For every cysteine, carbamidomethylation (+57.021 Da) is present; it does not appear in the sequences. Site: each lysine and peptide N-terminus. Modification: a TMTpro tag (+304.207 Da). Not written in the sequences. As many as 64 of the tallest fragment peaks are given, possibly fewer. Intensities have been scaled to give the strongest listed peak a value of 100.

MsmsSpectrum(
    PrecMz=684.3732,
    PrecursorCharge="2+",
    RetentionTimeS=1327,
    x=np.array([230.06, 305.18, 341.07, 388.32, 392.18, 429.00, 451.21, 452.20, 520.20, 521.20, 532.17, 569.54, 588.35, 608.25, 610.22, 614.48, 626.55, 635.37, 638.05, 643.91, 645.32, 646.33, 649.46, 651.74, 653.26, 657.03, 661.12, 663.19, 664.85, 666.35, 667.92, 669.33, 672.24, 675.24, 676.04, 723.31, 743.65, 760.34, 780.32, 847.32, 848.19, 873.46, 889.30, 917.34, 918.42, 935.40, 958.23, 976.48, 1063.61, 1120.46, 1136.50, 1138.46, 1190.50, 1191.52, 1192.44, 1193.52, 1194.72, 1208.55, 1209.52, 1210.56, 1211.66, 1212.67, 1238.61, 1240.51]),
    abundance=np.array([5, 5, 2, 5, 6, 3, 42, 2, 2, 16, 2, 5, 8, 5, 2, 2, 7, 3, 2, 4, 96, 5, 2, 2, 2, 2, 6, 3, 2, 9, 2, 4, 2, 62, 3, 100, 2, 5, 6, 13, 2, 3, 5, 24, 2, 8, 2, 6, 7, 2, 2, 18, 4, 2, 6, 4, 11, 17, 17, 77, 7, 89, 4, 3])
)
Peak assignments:
b1: 392.18
y1: 451.21
y1 iso1: 452.20
b2: 521.20
y2: 588.35
b3: 608.25
y3: 645.32
y3 iso1: 646.33
precursor-H2O^2+: 675.24
b4: 723.31
y4: 760.34
b5: 780.32
y5: 847.32
y5 iso1: 848.19
b6: 917.34
b6 iso1: 918.42
y6: 976.48
Peptide candidates:
1. SESDGHK 0.99
Molecular formula: C45[13C]14H96N12[15N]4O20 | Calculated mass: 1366.7338 Da | Intensity explained: 51% | Backbone bonds with an ion: 6 of 6 | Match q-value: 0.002 | Source protein: Titin (TTN, Q8WZ42) | Location: 2667-2673 | Precursor neutral mass: 1366.732 Da

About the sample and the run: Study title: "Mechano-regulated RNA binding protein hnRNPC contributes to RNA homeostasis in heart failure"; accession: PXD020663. The sample material stems from Homo sapiens. The digest was prepared with trypsin. Fragmentation: CID; instrument: Orbitrap Fusion Lumos. Fragments were measured at unit resolution, so match them within 0.5 m/z.